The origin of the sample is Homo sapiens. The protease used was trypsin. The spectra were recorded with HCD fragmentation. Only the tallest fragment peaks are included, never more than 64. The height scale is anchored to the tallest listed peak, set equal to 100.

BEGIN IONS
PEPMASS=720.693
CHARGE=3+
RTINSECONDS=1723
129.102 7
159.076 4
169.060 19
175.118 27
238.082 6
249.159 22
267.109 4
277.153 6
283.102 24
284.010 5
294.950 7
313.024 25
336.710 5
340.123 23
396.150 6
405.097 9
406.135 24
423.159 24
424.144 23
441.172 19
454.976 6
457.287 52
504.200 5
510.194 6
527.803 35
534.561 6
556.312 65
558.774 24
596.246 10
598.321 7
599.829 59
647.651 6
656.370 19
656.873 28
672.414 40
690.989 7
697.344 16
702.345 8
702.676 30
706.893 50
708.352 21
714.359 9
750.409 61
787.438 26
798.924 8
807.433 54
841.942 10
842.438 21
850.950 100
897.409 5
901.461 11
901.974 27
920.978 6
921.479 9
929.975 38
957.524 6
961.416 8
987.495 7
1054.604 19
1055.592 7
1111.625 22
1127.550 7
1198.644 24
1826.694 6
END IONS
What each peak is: y1 = 175.118; y4 = 457.287; y6 = 672.414; y6^2+ = 336.710; y7 = 787.438; y10 = 1054.604; y10^2+ = 527.803; y11 = 1111.625; y11^2+ = 556.312; y12 = 1198.644; y12^2+ = 599.829; y13^2+ = 656.370; y14^2+ = 706.893; y15^2+ = 750.409; y16^2+ = 807.433; y17^2+ = 850.950; y18^2+ = 901.461; y19^2+ = 929.975; b10 = 961.416; y16-17^2+ = 798.924; y17-18^2+ = 841.942; y17-17^2+ = 842.438; y19-18^2+ = 920.978; y19-17^2+ = 921.479; b2-18 = 169.060; b3-18 = 283.102; b4-18 = 340.123; b5-18 = 441.172; a2 = 159.076; precursor-18^3+ = 714.359; int PGLDSK = 598.321; y13^2+ iso1 = 656.873
Candidates, best first:
1. EGNGTSNSTLSGPGLDSKPGKR as its M+1 isotope, strong, 90%
Elemental formula: C87H147N29O35
Calculated mass: 2158.0614 Da
Share of listed intensity explained: 70%
Backbone bonds with an ion: 14 of 21
From protein: Mediator of RNA polymerase II transcription subunit 1 (MED1, Q15648)
Protein positions: 974-995
Organism: Homo sapiens
Precursor neutral mass: 2159.057 Da (M+1 peak)
Stretches of unproven order: E1-N3, P13-L15, S17-K18, P19-K21